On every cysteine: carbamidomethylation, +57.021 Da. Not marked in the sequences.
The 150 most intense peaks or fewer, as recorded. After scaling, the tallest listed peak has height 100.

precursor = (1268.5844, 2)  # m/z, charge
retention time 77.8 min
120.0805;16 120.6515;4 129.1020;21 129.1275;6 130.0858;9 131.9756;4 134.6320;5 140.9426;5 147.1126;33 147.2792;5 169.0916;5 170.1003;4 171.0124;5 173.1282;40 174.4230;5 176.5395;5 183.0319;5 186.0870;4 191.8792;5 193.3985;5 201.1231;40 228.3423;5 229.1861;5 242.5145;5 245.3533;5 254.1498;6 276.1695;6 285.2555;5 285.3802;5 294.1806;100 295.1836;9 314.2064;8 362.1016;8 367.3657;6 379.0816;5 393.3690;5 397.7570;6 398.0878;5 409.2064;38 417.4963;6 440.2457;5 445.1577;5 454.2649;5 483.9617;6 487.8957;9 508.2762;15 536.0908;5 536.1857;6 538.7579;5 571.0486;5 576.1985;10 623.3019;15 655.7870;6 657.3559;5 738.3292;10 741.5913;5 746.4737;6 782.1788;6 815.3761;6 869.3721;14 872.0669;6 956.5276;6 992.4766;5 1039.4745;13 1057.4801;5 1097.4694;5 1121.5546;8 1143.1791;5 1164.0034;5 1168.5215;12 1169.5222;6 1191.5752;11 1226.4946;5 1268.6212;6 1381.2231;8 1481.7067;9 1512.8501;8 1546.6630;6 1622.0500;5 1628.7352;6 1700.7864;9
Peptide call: TVLSANADHM(ox)AQIEGLMDDVDFK, 99%
Mods: oxidation on M10
Calculated monoisotopic mass: 2535.1621 Da
Error: -3.1 ppm
Intensity explained: 60%
Cleavages seen: 12 of 22
Source protein: Hypoxia up-regulated protein 1 (HYOU1, Q9Y4L1)
Protein positions: 318-340
Residues whose order the peaks leave open: T1-V2, S4-A7, D8-I13, G15-L16
Ion assignments: 120.0805 (imm F), 129.1020 (y1-H2O), 130.0858 (y1-NH3), 147.1126 (y1), 173.1282 (a2), 186.0870 (internal-AN), 201.1231 (b2), 276.1695 (y2-H2O), 294.1806 (y2), 295.1836 (y2 M+1), 314.2064 (b3), 362.1016 (internal-MDD), 409.2064 (y3), 445.1577 (internal-DDVD), 454.2649 (b5-H2O), 508.2762 (y4), 623.3019 (y5), 657.3559 (b7), 738.3292 (y6), 869.3721 (y7), 992.4766 (b10-CH4SO), 1039.4745 (y9), 1168.5215 (y10), 1169.5222 (y10 M+1), 1191.5752 (b12-CH4SO), 1700.7864 (y15-CH4SO)

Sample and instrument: organism=Homo sapiens. Sample details: clinical group: histologically normal; time: adult; material: liver; extract: basic reversed-phase peptide fractionation; method: basic reversed-phase fractionation, LTQ Orbitrap Elite; fraction: 08. The protein sample was treated with trypsin for digestion. Fragmentation by HCD.